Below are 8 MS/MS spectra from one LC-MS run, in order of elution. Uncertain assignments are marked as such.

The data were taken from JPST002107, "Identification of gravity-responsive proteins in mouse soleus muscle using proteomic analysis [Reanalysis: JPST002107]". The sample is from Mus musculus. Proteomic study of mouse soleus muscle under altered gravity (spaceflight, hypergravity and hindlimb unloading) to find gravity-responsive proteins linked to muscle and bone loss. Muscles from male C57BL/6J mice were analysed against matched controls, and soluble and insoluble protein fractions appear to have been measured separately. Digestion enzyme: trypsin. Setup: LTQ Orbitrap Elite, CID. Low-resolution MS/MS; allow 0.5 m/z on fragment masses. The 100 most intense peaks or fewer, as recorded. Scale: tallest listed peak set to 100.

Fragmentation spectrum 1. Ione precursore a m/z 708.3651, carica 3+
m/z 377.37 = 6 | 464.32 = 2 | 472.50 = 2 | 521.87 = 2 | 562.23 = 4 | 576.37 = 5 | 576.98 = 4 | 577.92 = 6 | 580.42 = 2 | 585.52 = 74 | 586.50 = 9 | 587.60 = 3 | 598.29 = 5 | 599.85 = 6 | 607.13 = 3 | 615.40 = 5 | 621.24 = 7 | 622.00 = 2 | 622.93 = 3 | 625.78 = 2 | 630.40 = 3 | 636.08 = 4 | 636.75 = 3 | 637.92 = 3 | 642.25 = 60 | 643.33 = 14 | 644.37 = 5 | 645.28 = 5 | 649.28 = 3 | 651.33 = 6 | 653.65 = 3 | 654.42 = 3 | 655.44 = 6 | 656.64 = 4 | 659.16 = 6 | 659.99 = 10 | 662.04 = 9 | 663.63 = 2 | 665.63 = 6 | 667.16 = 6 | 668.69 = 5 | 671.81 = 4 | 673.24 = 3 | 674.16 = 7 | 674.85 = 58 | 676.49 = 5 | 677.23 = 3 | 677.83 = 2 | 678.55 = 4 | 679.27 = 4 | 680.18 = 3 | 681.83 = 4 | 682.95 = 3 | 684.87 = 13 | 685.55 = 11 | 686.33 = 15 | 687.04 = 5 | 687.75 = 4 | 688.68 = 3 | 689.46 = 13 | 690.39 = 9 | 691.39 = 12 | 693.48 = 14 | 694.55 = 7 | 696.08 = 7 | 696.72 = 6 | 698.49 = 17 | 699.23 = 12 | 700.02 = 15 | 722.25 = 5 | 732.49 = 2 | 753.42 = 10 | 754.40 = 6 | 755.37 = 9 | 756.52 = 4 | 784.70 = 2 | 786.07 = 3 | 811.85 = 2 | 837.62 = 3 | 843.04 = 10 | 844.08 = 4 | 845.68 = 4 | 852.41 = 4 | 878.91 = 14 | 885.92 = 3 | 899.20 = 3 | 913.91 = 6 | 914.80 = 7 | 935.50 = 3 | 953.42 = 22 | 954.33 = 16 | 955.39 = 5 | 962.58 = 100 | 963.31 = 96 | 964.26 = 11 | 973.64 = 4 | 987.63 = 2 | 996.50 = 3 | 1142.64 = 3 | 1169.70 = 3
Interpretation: TPPAANQASDPEEKGKPGSIK as its M+1 isotope
Chance of being right: 99%
Intensity explained: 33%
Taxon: Mus musculus
Matched peaks:
y11++ 585.52
y19+++ 642.25
y7+ or y13++ 686.33
y16++ 843.04
y17++ 878.91
b10+ 953.42
b10+ M+1 954.33
y19++ 962.58
y11+ 1169.70

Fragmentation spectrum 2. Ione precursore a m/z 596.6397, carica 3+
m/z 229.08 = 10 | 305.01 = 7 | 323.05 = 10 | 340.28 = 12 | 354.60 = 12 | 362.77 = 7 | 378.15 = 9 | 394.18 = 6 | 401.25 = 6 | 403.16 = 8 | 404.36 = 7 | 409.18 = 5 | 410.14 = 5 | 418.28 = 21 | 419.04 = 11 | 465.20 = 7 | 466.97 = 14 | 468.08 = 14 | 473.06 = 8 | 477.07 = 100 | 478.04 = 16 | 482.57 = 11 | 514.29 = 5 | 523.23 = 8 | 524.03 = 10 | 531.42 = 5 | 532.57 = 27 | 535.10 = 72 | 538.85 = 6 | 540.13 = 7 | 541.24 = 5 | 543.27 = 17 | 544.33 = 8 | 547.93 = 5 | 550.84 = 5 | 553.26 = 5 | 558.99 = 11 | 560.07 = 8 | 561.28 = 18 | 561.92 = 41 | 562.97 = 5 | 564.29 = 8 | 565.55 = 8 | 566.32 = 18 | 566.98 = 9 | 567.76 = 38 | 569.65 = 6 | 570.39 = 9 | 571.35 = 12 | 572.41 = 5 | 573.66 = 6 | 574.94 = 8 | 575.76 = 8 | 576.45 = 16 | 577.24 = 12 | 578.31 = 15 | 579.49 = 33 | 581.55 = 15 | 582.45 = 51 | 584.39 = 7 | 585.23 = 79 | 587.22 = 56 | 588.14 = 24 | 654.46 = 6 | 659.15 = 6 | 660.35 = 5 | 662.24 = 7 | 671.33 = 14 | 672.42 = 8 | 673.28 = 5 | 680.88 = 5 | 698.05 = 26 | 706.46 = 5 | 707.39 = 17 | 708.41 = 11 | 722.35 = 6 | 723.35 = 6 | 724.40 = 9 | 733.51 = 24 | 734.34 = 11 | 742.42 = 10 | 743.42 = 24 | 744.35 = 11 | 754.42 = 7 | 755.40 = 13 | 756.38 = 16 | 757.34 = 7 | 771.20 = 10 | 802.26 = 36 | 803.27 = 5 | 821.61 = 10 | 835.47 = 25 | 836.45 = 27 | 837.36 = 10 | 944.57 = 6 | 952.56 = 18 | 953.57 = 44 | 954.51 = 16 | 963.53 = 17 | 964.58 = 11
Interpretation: GQHAAEIQPLAQ[+0.9840]SHATK
Chance of being right: 70%
Competing matches: GQHAAEIQ[+0.9840]PLAQSHATK (20%)
These differ only in where the modification sits.
Taxon: Mus musculus
Matched peaks for the first candidate:
b4+ 394.18
b8++ 418.28
b5+ 465.20
b9++ 466.97
y9++ 477.07
y15+++ 535.10
y5+ 543.27
y5+ M+1 544.33
b11++ 558.99
a6+ 566.32
y13++ 698.05
b7+ 707.39
y14++ 733.51
y7+ 743.42
y7+ M+1 744.35
b15++ 771.20
y15++ 802.26
b16++ 821.61
b8+ 835.47
y9+ 953.57
y9+ M+1 954.51

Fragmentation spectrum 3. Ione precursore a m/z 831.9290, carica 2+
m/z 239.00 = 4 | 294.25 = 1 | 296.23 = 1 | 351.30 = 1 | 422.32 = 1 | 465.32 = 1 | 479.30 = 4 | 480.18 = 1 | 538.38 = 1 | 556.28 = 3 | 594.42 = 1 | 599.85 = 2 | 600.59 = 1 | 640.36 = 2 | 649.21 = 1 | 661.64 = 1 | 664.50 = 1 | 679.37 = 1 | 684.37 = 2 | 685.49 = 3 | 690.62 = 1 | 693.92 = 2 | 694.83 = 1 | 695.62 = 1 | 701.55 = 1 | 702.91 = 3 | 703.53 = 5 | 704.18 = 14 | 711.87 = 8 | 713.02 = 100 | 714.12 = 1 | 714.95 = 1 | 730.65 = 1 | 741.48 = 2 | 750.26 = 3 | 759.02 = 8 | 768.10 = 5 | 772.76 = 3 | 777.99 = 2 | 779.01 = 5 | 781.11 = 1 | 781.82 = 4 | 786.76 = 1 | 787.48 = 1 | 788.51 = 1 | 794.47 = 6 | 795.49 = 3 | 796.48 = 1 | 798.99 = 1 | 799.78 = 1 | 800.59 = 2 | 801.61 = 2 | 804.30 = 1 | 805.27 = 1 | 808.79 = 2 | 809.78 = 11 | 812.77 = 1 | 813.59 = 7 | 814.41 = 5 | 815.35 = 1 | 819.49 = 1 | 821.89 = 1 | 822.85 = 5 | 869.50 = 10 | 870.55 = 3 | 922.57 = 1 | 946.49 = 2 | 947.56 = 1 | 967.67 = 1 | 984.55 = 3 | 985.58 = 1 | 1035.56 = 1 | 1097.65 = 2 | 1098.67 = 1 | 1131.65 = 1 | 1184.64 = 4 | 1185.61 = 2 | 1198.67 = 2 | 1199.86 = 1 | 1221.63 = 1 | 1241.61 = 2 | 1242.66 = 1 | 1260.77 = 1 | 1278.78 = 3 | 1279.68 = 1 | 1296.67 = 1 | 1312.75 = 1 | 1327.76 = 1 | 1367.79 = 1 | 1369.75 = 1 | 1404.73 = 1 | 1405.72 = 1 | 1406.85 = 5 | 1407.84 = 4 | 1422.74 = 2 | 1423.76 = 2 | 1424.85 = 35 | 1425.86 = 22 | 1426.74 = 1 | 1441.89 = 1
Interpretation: THPETLDKFDK[+57.0215]FK
Chance of being right: 70%
Matched peaks:
b2+ 239.00
y3+ 479.30
y3+ M+1 480.18
y9++ 599.85
b11++ 685.49
y11-H2O++ 704.18
y11++ 713.02
y5+ 741.48
b12++ 759.02
b7+ 794.47
b7+ M+1 795.49
y6+ 869.50
y6+ M+1 870.55
y7+ 984.55
y7+ M+1 985.58
b10+ 1184.64
b10+ M+1 1185.61
y9+ 1198.67
y9+ M+1 1199.86
y11-H2O+ 1406.85
y11+ 1424.85
y11+ M+1 1425.86

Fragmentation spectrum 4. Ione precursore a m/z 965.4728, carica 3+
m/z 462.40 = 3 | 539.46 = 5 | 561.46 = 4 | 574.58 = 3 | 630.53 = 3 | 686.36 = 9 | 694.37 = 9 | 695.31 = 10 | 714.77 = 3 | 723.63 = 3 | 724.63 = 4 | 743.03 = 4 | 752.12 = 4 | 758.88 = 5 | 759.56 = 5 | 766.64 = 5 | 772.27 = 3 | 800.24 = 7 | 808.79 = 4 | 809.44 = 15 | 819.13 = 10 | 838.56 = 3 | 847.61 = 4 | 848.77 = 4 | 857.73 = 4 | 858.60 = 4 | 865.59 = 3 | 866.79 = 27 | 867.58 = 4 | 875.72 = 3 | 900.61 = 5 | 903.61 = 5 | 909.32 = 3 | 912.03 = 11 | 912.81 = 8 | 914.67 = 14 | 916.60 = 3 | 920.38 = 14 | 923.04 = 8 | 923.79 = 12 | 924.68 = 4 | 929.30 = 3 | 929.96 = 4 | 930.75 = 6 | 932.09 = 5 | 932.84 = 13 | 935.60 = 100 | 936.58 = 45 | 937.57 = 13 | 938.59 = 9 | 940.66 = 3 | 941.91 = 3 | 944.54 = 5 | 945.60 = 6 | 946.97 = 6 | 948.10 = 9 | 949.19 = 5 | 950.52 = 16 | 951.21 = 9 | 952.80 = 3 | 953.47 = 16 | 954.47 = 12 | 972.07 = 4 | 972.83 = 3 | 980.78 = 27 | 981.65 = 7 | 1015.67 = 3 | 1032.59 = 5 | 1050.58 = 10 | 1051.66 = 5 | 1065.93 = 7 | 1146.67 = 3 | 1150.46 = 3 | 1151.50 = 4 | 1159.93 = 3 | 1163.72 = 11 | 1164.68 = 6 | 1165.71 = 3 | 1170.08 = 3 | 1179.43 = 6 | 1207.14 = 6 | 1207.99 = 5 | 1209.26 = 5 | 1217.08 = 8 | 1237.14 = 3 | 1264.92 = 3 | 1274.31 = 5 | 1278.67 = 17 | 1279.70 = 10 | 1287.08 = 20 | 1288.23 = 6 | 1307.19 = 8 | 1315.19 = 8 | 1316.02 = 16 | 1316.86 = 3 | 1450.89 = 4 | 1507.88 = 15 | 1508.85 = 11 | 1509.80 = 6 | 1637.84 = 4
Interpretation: no peptide assigned

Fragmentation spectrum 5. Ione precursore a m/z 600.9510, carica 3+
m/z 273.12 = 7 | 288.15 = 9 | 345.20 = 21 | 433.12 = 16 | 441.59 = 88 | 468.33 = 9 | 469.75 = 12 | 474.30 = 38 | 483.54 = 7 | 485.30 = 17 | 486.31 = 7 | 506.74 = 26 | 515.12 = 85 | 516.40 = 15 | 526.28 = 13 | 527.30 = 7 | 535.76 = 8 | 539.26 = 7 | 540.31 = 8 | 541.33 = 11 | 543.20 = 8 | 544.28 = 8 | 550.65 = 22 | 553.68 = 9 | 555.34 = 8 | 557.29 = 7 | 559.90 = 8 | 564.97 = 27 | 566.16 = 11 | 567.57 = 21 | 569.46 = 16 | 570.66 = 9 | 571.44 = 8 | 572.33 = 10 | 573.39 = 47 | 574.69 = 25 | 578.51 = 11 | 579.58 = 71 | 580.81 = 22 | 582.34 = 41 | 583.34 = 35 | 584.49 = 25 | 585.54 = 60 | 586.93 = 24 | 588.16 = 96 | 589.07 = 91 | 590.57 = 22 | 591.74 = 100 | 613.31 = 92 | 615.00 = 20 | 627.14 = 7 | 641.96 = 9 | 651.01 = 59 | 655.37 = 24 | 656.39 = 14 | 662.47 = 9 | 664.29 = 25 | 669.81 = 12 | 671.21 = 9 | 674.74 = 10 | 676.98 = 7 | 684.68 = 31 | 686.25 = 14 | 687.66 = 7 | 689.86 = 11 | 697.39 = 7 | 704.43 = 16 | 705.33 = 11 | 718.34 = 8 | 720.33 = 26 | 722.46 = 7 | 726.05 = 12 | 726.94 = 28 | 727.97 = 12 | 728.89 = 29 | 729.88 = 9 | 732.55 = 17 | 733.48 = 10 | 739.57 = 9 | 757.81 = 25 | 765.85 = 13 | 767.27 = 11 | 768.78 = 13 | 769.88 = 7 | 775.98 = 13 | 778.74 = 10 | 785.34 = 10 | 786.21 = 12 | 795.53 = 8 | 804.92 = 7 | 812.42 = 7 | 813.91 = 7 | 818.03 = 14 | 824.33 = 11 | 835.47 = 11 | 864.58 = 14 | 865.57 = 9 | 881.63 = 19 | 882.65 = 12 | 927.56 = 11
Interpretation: [+57.0215]-NKDTGTYEDFVEGLR
Chance of being right: 30%
Competing matches: NK[+57.0215]DTGTYEDFVEGLR (5%)
These differ only in where the modification sits.
Matched peaks for the first candidate:
y2+ 288.15
y3+ 345.20
y4+ 474.30
b4+ 516.40
b9++ 541.33
y5+ 573.39
y10++ or b10++ 615.00
b11++ 664.29
b12++ 728.89
b14-H2O++ 804.92
b14++ 813.91
y7+ 835.47

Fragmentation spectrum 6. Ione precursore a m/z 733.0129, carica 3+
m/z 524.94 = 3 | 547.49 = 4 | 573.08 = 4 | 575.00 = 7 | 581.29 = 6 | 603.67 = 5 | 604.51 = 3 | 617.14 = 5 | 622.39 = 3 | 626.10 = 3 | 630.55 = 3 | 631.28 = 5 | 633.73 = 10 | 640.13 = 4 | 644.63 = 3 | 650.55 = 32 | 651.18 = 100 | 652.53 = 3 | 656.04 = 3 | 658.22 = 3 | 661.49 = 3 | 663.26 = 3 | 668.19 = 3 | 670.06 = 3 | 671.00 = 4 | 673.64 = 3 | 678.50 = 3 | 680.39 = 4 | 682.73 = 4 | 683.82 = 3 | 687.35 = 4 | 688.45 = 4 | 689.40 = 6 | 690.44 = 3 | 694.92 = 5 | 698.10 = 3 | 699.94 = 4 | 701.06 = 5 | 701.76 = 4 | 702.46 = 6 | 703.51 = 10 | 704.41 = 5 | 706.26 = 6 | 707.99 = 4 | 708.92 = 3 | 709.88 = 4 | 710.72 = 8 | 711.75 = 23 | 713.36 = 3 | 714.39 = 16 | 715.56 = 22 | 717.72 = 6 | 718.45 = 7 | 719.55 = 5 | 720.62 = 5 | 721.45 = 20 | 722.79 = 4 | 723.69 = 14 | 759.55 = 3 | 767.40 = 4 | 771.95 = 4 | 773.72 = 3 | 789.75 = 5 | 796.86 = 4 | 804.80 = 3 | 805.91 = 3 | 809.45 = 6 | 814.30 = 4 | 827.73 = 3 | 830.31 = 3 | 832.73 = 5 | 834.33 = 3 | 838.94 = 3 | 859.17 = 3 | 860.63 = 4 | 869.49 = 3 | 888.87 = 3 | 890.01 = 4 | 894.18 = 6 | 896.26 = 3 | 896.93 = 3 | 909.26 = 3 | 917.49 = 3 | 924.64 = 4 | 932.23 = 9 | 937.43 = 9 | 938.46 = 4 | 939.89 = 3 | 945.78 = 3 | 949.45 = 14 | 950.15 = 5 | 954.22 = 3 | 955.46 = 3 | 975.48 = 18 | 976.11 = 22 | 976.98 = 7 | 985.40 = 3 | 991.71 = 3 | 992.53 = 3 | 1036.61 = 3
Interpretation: no peptide assigned

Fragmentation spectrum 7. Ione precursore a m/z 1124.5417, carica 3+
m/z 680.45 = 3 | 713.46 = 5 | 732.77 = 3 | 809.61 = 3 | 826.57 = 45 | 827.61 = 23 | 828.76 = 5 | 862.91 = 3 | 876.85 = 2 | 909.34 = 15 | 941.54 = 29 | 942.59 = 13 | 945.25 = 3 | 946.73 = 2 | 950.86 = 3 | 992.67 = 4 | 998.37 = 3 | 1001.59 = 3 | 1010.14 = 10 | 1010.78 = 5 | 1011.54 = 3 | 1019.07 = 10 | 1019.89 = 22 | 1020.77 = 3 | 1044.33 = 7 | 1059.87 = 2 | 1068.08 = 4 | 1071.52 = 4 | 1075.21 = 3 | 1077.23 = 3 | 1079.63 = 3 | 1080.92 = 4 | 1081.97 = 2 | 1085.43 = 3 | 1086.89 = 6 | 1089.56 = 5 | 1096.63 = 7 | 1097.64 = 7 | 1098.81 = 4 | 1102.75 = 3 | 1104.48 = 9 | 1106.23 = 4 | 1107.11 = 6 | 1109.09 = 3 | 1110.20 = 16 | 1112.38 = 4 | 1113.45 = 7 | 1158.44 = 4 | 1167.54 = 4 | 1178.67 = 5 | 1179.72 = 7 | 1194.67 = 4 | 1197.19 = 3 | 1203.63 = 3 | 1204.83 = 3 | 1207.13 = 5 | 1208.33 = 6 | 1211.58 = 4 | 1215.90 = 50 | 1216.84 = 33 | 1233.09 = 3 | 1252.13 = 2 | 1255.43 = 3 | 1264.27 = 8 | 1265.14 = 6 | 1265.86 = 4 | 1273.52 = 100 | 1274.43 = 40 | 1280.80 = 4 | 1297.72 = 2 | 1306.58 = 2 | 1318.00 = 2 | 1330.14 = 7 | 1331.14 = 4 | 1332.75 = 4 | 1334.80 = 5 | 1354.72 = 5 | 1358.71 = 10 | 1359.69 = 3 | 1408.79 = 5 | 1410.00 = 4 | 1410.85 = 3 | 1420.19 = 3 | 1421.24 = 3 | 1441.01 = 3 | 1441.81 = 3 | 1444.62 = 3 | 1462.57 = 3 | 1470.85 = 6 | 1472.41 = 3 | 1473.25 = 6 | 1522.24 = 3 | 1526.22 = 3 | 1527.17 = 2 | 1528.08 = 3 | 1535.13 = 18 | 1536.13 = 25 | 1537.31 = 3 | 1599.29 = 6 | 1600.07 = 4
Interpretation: IGIFSEN[+0.9840]EEVTDRAYTGREFDDLPLAEQR
Chance of being right: 60%
Matched peaks:
y6+ 713.46
y7+ 826.57
y7+ M+1 827.61
y23+++ 909.34
y8+ 941.54
y17-H2O++ 1010.14
y17++ 1019.07
b21++ 1215.90
b22++ 1273.52
y11+ 1332.75
b27++ 1535.13
y26-H2O++ or y26-NH3++ 1536.13

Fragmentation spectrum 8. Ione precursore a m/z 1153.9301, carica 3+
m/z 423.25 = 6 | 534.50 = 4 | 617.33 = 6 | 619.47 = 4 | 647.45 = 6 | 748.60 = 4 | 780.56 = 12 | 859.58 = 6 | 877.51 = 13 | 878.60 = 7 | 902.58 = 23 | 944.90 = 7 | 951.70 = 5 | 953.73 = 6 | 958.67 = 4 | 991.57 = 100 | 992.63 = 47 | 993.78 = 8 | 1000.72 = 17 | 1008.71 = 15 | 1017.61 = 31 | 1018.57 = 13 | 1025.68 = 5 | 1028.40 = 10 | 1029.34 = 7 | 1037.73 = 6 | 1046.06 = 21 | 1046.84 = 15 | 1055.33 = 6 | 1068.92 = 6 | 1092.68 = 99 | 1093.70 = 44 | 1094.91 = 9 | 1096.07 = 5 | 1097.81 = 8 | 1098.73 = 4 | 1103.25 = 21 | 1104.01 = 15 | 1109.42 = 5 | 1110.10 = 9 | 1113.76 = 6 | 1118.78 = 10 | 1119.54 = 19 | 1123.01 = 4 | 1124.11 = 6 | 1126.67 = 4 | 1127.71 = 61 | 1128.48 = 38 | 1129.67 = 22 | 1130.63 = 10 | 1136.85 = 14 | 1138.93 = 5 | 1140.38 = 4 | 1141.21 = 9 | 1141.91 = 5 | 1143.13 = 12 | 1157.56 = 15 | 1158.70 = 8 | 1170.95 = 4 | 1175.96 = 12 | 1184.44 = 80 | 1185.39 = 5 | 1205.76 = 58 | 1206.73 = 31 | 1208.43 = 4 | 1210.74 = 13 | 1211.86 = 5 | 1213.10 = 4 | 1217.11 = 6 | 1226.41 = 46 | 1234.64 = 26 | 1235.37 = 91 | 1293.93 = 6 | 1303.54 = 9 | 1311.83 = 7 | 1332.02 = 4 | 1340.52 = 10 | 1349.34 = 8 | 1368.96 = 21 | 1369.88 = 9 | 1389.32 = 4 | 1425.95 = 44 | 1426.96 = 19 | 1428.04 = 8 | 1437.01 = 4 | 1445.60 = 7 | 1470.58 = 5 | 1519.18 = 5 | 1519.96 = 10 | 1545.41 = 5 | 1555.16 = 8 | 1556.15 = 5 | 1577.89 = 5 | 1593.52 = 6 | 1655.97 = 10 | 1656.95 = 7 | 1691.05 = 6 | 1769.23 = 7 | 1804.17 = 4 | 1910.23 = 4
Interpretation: INSQRPFNAEPPPELLTEGYITPNPIFFTR as its M+1 isotope
Chance of being right: 70%
Competing matches: INSQRPFNAEPPPELLTEGYITPN[+0.9840]PIFFTR (20%)
Deamidation and a 13C precursor both add about 1 Da.
Taxon: Mus musculus
Matched peaks for the first candidate:
y3+ 423.25
y6+ 780.56
y7-NH3+ 877.51
y7-NH3+ M+1 878.60
b16++ 902.58
y8+ 991.57
y8+ M+1 992.63
b18-H2O++ 1008.71
b18++ 1017.61
b9+ 1028.40
b9+ M+1 1029.34
b19++ 1046.06
y9+ 1092.68
y9+ M+1 1093.70
y19++ 1103.25
b20-H2O++ 1118.78
b20++ 1127.71
b10+ 1157.56
b10+ M+1 1158.70
b21++ 1184.44
y10+ 1205.76
y10+ M+1 1206.73
b22++ 1234.64
b24++ 1340.52
y11+ 1368.96
y11+ M+1 1369.88
y12+ 1425.95
y12+ M+1 1426.96
b26++ 1445.60
b14+ 1577.89
y14+ 1655.97
y14+ M+1 1656.95
b15+ 1691.05
b16+ 1804.17